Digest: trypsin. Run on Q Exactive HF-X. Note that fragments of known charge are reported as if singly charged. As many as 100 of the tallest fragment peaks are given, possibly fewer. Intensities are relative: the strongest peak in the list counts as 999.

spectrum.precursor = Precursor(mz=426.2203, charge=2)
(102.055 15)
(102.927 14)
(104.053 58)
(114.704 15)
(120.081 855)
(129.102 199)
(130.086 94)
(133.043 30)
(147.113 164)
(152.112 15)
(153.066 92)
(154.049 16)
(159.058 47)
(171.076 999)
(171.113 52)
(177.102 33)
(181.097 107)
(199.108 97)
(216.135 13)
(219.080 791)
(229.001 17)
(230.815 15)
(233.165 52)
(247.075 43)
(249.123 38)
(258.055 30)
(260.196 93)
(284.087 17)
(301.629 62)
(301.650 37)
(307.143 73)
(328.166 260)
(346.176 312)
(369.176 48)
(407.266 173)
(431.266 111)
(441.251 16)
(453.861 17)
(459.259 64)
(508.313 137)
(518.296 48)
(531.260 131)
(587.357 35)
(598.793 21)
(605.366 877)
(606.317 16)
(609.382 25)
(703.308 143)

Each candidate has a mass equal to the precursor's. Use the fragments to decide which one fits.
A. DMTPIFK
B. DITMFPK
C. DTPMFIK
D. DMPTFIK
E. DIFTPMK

Chosen: D (DMPTFIK).

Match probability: 99%
What each peak is: 147.113 y1, 260.196 y2, 407.266 y3, 508.313 y4, 605.366 y5, 247.075 b2, 129.102 y1-H2O, 130.086 y1-NH3, 587.357 y5-H2O, 219.080 a2, 171.113 internal PT-CO, 181.097 internal PT-H2O, 199.108 internal PT, 249.123 internal TF, 328.166 internal PTF-H2O, 346.176 internal PTF, 459.259 internal PTFI, 104.053 immonium M, 120.081 immonium F